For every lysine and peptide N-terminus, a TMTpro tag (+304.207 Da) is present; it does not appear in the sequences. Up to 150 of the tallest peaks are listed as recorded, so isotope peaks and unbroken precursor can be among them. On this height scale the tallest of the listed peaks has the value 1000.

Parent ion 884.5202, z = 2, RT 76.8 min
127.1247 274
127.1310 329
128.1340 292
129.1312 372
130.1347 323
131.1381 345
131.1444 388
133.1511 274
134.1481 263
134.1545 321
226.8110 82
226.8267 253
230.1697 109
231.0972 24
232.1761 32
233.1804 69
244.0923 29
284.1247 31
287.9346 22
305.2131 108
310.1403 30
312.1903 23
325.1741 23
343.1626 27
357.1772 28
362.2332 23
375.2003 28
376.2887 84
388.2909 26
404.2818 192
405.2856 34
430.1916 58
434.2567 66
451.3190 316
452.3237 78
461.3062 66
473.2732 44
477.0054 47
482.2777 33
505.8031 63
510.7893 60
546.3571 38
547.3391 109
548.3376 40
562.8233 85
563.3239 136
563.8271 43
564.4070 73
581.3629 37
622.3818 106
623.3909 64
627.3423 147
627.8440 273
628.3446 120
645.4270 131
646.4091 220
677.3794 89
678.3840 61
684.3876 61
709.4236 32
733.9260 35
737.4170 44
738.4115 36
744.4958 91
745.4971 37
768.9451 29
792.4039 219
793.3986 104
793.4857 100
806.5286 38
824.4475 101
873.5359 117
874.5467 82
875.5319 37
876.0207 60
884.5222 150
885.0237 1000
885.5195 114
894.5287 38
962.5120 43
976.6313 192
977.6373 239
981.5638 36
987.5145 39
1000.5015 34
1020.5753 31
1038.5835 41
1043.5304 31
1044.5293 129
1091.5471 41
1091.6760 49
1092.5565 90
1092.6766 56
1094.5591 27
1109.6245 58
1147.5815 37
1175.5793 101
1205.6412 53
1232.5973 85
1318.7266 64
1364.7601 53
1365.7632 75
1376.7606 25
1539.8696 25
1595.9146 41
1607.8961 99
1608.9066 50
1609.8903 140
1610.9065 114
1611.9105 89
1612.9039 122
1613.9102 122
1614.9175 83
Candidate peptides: {"VGSEN(+0.98)GLELLK": "99%"}
Elemental formula: C66[13C]14H136N14[15N]4O25
Calculated monoisotopic mass: 1767.0275 Da
Error: -0.9 ppm
Share of listed intensity explained: 42%
Backbone bonds with an ion: 8 of 10
Protein match: Conserved two-component system, regulatory protein (Bd3366, Q6MI14)
Species: Bdellovibrio bacteriovorus
Order not fixed by the main ion series: S3-E4, G6-L7
Assigned peaks: 127.12 [reporter ion]; 127.13 [reporter ion]; 128.13 [reporter ion]; 129.13 [reporter ion]; 130.13 [reporter ion]; 131.14 [reporter ion]; 131.14 [reporter ion]; 133.15 [reporter ion]; 134.15 [reporter ion]; 134.15 [reporter ion]; 305.21 [whole tag]; 376.29 [a1]; 404.28 [b1]; 405.29 [b1 iso1]; 451.32 [y1]; 452.32 [y1 iso1]; 461.31 [b2]; 564.41 [y2]; 677.38 [b4]; 678.38 [b4 iso1]; 792.40 [b5]; 806.53 [y4]; 884.52 [precursor²⁺]; 962.51 [b7]; 976.63 [y6]; 1091.55 [b8]; 1364.76 [y10]; 1365.76 [y10 iso1]

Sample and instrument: The sample was digested using trypsin. Spectrometer: Orbitrap Fusion Lumos.